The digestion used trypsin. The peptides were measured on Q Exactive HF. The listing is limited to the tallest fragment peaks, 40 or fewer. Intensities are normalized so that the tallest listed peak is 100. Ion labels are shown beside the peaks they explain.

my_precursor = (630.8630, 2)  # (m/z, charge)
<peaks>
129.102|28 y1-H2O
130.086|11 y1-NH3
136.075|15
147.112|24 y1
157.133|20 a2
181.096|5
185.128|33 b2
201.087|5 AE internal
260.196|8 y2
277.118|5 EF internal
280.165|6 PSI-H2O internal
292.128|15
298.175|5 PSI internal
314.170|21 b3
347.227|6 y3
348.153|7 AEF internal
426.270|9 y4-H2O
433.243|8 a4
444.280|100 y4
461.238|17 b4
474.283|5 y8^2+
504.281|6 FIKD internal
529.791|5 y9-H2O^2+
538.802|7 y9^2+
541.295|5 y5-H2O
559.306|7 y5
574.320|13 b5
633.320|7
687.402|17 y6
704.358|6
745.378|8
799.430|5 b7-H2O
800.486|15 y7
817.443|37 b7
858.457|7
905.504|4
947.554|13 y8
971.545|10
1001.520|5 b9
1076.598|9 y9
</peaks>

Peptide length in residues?
11 residues.

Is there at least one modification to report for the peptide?
None to report.

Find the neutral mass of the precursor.
Applying (m/z − 1.00728) × 2 yields 1259.711 Da.

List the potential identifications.
LAEFIKDPSIK (99%)